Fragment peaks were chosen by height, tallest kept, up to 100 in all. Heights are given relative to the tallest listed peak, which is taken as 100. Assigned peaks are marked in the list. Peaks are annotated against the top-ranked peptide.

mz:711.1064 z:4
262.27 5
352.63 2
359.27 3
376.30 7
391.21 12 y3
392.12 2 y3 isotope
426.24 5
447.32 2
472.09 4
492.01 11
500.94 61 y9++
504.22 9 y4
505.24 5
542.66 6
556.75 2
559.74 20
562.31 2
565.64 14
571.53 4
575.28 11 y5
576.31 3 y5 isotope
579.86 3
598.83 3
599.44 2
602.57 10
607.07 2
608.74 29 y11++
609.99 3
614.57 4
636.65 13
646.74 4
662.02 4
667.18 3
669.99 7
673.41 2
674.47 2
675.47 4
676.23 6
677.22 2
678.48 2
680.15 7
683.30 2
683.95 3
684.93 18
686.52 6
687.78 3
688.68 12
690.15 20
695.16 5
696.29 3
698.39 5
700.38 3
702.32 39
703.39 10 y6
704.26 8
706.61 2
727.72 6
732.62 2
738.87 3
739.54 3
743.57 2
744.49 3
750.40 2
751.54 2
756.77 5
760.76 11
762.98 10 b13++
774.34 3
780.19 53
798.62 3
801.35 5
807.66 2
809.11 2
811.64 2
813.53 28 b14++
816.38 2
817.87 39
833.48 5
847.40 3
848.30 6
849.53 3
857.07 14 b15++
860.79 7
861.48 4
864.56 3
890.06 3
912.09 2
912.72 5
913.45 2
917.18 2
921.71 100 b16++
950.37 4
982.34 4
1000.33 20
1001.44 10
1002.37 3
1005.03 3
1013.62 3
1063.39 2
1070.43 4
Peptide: (tmt)-TTSPATDAGHVQETSEPSLQALESR [confident]
Molecular formula: C115[13C]4H194N33[15N]O46
Explained intensity: 35%
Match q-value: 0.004
Order not shown by the fragments: T1-E13, P17-L19, E23-R25

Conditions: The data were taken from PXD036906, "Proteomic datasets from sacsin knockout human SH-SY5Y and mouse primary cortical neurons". Species of origin: Mus musculus. The proteins underwent trypsin digestion. Precursor fragmentation: CID. Expect fragment mass errors of up to 0.5 m/z.